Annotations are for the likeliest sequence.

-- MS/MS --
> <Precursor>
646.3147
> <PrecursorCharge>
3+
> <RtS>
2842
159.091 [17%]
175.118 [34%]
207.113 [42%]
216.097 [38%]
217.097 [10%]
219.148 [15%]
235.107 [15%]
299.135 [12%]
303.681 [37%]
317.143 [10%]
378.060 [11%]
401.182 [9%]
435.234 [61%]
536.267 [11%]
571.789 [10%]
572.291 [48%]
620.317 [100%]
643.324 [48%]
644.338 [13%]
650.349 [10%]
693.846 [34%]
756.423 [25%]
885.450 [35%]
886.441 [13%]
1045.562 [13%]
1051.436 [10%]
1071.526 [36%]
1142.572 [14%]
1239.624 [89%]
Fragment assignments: Imm-W 159.091 | y1 175.118 | a2 207.113 | internal TN 216.097 | b2-H2O 217.097 | b2 235.107 | internal TNT-H2O 299.135 | internal TNT 317.143 | y3 435.234 | y8++ 536.267 | y9++ 571.789 | y4 572.291 | y10++ 620.317 | y5 643.324 | y11++ 693.846 | y6 756.423 | y7 885.450 | y15-H2O++ 886.441 | y8 1071.526 | y9 1142.572 | y10 1239.624
Likeliest peptide: FSTNTFPAWELAHPYR
How sure: 99%
Not ruled out: none found
Mods: none
Molecular formula: C92H125N23O24
Intensity explained: 86%

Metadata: Source organism: Burkholderia sp. H5.7(2011). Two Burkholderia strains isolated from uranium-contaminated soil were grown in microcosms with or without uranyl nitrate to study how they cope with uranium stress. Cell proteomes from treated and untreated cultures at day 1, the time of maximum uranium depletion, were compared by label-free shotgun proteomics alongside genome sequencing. The sample: strain: SRS-46; genome: SAMN08567954; material: cells; treatment: uranyl nitrate; dose: 1000 µM uranium; time: 1 day; medium: 4 M medium with 0.04% yeast extract. Protein cleavage by trypsin. Instrument | Q Exactive.